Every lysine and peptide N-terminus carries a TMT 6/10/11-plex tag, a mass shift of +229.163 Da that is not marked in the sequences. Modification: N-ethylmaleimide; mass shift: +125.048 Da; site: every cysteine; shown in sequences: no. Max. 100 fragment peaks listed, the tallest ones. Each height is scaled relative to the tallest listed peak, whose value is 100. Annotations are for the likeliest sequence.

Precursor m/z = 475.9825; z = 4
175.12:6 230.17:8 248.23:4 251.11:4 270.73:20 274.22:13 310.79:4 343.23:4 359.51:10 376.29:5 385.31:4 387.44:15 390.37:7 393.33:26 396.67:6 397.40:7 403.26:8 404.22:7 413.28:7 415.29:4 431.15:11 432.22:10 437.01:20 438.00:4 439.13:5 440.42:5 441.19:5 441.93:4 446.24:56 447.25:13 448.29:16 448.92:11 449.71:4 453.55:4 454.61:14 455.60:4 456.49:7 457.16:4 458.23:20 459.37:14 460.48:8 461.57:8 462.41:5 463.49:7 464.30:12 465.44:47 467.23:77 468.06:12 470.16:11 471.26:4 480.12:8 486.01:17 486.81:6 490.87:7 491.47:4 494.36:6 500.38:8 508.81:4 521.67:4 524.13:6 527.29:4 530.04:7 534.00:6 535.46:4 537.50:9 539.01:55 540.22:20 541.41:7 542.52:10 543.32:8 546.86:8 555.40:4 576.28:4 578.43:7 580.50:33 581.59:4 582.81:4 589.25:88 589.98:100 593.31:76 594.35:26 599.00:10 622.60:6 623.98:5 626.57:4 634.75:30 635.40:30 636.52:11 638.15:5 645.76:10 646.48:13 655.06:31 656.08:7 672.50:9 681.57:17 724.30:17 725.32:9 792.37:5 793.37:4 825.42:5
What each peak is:
- 175.12: y1
- 270.73: y4(2+)
- 274.22: y2
- 396.67: y6(2+)
- 403.26: y3
- 446.24: b2
- 447.25: b2 iso1
- 465.44: y7(2+)
- 539.01: y8(2+)
- 540.22: y4
- 541.41: y4 iso1
- 589.25: y9(2+)
- 593.31: b3
- 594.35: b3 iso1
- 655.06: y10(2+)
- 672.50: b9-H2O(2+)
- 681.57: b9(2+)
- 724.30: b4
- 725.32: b4 iso1
- 792.37: y6
- 825.42: b5
Candidate peptides:
* TDFMTFHHDHEVR, 0.99
Monoisotopic mass: 1899.8889 Da
Mass error: +6.3 ppm
Matched intensity: 39%
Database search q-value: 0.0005
Organism: Mus musculus
Observed mass: 1899.901 Da
Order taken from the database: T1-D2, H8-D9

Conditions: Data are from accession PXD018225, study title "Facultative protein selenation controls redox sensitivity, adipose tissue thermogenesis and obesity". Organism(s): Mus musculus. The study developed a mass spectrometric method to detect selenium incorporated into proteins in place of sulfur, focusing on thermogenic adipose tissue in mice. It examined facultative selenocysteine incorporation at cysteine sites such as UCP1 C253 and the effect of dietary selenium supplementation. Cleavage enzyme: trypsin. Fragmentation by CID; spectra measured on LTQ Orbitrap Velos. Low-resolution MS/MS; allow 0.5 m/z on fragment masses.